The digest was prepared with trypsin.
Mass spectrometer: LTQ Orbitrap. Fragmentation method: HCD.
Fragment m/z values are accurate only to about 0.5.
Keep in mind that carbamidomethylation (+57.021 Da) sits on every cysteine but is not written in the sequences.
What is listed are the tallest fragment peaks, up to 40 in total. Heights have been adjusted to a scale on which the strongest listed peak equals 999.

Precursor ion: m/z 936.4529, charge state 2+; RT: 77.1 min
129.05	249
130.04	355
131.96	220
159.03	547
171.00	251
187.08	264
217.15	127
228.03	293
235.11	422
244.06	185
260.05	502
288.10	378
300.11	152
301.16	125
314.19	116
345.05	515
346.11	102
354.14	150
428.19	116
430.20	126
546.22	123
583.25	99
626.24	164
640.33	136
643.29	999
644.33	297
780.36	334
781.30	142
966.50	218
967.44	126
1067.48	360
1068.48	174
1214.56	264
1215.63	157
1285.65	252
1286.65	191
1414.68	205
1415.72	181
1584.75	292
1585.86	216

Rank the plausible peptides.
1. TWGIEAFTWHPHYAR (99%)

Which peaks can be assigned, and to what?
Imm-W	159.03
y2-H2O	228.03
a2	260.05
b2	288.10
b3	345.05
a4	430.20
y4	546.22
y5-NH3	626.24
b6-H2O	640.33
y5	643.29
y5 iso1	644.33
y6	780.36
y6 iso1	781.30
y7	966.50
y7 iso1	967.44
y8	1067.48
y8 iso1	1068.48
y9	1214.56
y9 iso1	1215.63
y10	1285.65
y10 iso1	1286.65
y11	1414.68
y11 iso1	1415.72
y13	1584.75
y13 iso1	1585.86

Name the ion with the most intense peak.
The ion at m/z 643.29 is y5, corresponding to the last 5 residues (PHYAR), charge 1+.

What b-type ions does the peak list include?
b2 and b3.